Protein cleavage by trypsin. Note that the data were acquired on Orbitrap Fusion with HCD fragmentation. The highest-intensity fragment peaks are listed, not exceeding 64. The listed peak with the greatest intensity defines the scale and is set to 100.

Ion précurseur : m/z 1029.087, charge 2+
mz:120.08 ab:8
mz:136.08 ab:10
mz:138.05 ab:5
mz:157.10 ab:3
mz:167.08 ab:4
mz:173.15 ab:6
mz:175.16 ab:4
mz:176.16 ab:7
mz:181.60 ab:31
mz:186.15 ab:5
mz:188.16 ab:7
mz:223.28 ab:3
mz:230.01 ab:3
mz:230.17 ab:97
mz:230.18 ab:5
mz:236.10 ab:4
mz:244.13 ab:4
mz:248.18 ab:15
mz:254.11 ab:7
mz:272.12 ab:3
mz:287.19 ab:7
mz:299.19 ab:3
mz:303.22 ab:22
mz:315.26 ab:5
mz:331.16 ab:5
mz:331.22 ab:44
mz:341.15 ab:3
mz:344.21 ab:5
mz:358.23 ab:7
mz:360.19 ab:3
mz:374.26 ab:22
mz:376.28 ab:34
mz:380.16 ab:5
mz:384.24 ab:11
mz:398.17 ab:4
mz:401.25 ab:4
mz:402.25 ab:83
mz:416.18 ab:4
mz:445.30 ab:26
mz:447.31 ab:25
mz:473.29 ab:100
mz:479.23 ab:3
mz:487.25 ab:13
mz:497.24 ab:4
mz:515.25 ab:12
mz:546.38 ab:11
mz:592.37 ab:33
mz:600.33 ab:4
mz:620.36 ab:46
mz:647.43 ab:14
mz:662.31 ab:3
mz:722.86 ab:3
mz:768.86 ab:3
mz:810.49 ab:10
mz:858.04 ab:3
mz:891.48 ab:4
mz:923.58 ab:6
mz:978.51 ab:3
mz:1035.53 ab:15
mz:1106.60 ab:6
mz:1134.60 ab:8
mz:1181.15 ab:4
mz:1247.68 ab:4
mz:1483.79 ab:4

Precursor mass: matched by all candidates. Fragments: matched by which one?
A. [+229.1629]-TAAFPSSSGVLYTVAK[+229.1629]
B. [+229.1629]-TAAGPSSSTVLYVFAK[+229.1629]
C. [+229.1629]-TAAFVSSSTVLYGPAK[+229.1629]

A: [+229.1629]-TAAFPSSSGVLYTVAK[+229.1629]. The b and y ion matches total 15 for A, 5 for B and 6 for C.

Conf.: firm
Labelled peaks:
- b3+, 473.29
- tag ion, 230.17
- b2+, 402.25
- b4+, 620.36
- b1+, 331.22
- y1+, 376.28
- a4+, 592.37
- a3+, 445.30
- y2+, 447.31
- a1+, 303.22
- a2+, 374.26
- b9+, 1035.53
- y4+, 647.43
- int(PSSSGV), 515.25
- y3+, 546.38
- b2-H2O+, 384.24
- imm Y, 136.08
- y5+, 810.49
- imm F, 120.08
- b10+, 1134.60
- int(PSS-H2O), 254.11
- a10+, 1106.60
- y6+, 923.58
- int(SSGV), 331.16
- b7+, 891.48
- b11+, 1247.68
- int(SGV), 244.13
- int(PSSSG), 416.18
- b8+, 978.51
- int(PSS), 272.12
- int(GV), 157.10